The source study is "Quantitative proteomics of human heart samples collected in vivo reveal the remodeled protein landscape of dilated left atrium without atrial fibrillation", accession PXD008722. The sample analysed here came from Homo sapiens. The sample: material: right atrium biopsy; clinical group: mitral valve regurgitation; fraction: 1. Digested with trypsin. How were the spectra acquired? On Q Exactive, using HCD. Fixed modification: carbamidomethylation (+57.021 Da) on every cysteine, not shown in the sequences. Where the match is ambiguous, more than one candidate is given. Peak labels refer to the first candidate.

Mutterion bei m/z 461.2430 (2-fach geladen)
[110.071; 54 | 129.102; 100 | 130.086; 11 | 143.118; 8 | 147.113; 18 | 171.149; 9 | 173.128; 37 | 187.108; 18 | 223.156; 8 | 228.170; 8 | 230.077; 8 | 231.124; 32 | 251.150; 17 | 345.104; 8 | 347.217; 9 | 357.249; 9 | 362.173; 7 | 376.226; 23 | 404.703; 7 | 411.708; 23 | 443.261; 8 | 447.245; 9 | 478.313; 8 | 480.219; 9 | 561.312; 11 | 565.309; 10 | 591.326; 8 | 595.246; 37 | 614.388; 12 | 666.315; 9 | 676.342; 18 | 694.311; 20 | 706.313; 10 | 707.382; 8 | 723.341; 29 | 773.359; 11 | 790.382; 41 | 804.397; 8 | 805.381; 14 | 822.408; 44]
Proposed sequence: no reliable match